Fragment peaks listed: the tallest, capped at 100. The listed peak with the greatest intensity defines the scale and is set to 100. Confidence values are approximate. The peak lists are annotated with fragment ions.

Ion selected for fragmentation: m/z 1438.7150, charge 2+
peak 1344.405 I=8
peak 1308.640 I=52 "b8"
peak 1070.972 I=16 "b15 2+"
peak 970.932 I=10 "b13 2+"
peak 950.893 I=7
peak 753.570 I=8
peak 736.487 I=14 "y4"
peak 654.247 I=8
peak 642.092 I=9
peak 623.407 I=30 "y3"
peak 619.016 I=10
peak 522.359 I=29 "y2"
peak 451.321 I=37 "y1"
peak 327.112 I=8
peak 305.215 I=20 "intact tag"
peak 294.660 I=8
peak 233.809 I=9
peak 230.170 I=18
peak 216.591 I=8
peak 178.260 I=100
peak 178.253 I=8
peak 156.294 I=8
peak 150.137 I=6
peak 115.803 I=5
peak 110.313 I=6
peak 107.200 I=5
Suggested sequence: [TMTpro]-EMTERLEDEEEMNAELTAK[TMTpro] (fairly confident)
Formula: C107[13C]14H200N26[15N]4O45S2
Calculated mass: 2875.4076 Da
Mass error: +2.7 ppm
Bonds covered: 6 of 18
Neutral mass: 2875.415 Da
Stretches of unproven order: E1-D8, E9-N13, A14-E15

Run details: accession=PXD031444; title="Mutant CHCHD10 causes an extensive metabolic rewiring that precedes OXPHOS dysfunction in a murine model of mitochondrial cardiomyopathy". organism=Mus musculus. Sample details: material: heart. Digestion: trypsin. MS/MS on Orbitrap Fusion Lumos, fragmentation by HCD.